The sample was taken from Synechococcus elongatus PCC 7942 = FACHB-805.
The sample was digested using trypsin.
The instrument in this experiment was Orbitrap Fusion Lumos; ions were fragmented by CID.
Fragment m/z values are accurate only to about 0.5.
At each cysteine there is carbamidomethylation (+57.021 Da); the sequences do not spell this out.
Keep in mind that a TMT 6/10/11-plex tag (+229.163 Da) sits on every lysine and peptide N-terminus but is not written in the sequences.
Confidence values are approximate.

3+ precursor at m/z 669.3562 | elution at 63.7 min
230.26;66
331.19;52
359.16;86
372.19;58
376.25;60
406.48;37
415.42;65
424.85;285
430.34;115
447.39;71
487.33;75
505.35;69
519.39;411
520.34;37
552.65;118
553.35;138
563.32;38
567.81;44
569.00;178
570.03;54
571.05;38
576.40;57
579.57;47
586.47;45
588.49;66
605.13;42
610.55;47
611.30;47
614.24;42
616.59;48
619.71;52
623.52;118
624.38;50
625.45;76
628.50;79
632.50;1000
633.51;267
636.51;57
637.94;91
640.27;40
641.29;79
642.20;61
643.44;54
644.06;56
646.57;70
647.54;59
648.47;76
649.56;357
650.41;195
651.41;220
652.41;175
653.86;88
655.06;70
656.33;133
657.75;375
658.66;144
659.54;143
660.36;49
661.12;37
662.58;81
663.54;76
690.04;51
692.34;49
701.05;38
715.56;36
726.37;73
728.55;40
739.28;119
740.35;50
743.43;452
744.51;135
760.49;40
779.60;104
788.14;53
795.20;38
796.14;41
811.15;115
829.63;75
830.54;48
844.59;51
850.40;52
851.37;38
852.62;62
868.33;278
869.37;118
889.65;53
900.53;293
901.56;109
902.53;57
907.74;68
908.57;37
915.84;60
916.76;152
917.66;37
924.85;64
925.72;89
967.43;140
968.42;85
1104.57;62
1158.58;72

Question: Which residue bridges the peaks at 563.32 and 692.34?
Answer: The spacing comes out at 129.02. That corresponds to glutamate (E), residue mass 129.04.

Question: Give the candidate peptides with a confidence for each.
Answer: RLEDSVNDREFLQR [secure]

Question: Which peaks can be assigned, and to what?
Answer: 632.50 [y10^2], 743.43 [b4], 657.75 [b9^2], 424.85 [y6^2], 569.00 [b12^3], 916.76 [b13^2], 744.51 [b4 13C], 623.52 [y10-H2O^2], 811.15 [y13^2], 628.50 [b3], 692.34 [y5], 563.32 [y4]

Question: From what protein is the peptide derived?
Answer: Alpha-1,4 glucan phosphorylase (Synpcc7942_0244, Q31RP3), residues 526 to 539 (shared; other genes: 1).

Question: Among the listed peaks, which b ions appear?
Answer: b3, b4, b9, b12 and b13.

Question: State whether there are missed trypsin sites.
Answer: Uncut after R1 and R9; total 2.